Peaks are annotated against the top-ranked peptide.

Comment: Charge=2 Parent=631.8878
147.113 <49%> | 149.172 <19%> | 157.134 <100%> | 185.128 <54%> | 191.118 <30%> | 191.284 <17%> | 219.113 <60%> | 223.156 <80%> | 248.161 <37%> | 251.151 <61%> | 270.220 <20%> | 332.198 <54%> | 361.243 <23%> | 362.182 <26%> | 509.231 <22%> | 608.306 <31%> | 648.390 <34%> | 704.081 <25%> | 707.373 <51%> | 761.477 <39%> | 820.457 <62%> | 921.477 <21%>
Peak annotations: y1 147.113, y2 248.161, y3 361.243, y6 648.390, y7 761.477, b2 185.128, b3 332.198, a2 157.134, internal FA-CO 191.118, internal FA 219.113
Suggested sequence: AIFAVLTSVLTK, firm
PTMs: none
Formula: C60H103N13O16
Theoretical neutral mass: 1261.7646 Da
Matched intensity: 53%
Backbone bonds with an ion: 7 of 11
Observed mass: 1261.761 Da
Order not shown by the fragments: A1-I2, A4-V5, T7-V9

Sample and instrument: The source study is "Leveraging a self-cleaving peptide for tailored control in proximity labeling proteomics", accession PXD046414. The sample originates from Homo sapiens. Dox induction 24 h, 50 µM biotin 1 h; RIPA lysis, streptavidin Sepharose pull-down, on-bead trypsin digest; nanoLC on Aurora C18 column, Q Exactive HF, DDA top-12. Recorded for this sample: material: cells; extract: streptavidin pull-down of biotinylated proteins. The sample was digested using trypsin. MS/MS acquired on Q Exactive HF. Fragments with a clear isotope pattern were recalculated as singly charged ions.